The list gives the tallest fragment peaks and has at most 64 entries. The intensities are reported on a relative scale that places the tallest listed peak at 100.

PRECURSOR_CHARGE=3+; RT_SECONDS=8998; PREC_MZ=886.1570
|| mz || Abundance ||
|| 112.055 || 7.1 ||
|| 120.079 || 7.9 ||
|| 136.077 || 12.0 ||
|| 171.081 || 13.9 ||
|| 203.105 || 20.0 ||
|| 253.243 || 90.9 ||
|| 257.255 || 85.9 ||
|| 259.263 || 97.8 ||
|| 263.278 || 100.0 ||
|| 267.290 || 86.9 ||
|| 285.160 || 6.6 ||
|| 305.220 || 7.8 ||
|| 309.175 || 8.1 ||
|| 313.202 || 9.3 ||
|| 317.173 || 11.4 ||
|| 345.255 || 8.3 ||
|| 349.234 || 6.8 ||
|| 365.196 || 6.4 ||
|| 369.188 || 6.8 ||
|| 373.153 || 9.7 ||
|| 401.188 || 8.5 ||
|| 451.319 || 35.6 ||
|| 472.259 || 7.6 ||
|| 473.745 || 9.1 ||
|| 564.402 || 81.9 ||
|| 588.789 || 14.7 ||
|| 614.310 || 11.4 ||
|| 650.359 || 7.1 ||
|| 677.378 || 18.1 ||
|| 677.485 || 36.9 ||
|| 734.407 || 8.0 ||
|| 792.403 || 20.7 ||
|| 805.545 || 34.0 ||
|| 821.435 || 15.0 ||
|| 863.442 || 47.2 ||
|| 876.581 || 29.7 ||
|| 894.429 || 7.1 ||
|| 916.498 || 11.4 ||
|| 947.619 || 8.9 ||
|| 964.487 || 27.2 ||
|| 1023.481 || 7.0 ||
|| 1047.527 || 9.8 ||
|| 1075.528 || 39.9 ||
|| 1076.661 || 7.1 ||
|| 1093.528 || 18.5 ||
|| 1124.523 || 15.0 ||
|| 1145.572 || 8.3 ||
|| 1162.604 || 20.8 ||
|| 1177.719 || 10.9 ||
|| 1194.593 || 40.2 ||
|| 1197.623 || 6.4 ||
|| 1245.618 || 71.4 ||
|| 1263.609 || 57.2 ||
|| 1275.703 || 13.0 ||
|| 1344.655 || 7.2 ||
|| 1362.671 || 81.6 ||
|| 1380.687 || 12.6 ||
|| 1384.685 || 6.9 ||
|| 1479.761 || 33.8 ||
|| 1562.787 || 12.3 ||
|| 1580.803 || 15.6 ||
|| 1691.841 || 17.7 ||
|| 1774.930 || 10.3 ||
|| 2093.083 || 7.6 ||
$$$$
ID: [Acetyl]-SDK[TMTpro]DATETSVVTEAAQILK[TMTpro]
Chance of being right: 99%
Calculated monoisotopic mass: 2655.4464 Da
Bonds covered: 14 of 18
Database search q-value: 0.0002
Marked peaks: y2 564.40, b10-H2O 1362.67, b9-H2O 1263.61, b5 863.44, b7-H2O 1075.53, y3 677.49, y1 451.32, y4 805.55, b11 1479.76, y5 876.58, b6 964.49, b4 792.40, b7 1093.53, b3 677.38, b13-H2O 1691.84, b12 1580.80, b8-H2O++ 588.79, b10 1380.69, b12-H2O 1562.79, y8 1177.72, b6-H2O++ 473.75, y6 947.62, y7 1076.66
Looks chimeric with: [TMTpro]-SVNESLNNLFITEEDYQALR/3 at m/z 887.12, with y5 650.36, b5 821.44, y7 894.43, y9 1124.52, b8 1162.60

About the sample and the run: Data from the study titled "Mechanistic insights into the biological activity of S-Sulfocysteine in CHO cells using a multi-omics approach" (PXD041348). Taxon: Cricetulus griseus. Experimental condition: run type: fraction series; strain: CHO-K1 GS; material: cells; extract: tryptic peptides, high pH reversed-phase fraction; fraction: fraction 2. The peptides come from proteins digested with trypsin. Source instrument: timsTOF Pro.